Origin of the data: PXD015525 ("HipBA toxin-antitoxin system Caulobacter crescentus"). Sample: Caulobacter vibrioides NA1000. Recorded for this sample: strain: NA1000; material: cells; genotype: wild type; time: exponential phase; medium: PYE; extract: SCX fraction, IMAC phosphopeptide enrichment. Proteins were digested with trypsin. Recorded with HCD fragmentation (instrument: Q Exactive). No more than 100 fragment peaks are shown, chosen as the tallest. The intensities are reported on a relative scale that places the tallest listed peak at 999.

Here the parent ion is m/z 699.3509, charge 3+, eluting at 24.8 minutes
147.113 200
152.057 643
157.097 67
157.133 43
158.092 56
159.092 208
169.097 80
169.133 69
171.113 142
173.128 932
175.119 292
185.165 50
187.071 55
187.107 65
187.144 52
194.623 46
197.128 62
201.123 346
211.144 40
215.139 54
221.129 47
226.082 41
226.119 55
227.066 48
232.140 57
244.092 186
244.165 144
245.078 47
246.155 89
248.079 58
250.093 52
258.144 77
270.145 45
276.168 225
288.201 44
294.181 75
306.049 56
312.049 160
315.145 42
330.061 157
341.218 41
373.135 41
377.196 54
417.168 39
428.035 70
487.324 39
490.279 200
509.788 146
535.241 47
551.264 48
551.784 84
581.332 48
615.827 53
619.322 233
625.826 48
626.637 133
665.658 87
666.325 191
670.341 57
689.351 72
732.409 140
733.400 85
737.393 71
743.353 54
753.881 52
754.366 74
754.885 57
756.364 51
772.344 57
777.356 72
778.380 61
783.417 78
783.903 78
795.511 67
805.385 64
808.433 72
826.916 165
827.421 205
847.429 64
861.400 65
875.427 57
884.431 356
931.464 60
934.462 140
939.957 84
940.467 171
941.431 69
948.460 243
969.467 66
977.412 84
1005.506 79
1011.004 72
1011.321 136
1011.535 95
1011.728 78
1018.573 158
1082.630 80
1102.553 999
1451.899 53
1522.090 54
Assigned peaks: 1102.553 y10; 173.128 a2; 884.431 y16++; 201.123 b2; 175.119 y1; 948.460 y17++; 619.322 y5; 276.168 int. FK; 827.421 y15++ iso1; 490.279 y4; 244.092 int. QD; 826.916 y15++; 934.462 y8; 732.409 y6; 551.784 y10++; 169.097 int. PA; 1005.506 y9; 847.429 y7; 875.427 y16-H2O++; 670.341 y18+++; 158.092 y1-NH3; 377.196 y3; 615.827 y11++
Candidates, best first: {"SLQDSTSFKPASDIEIAMR": 0.99}
Mods: none
Molecular formula: C89H146N24O32S
Precursor error: +2.5 ppm
Bonds covered: 14 of 18
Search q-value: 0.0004
From protein: TldD/PmbA family protein (CCNA_02915, A0A0H3CB00)
Position in protein: 191-209
Species: Caulobacter vibrioides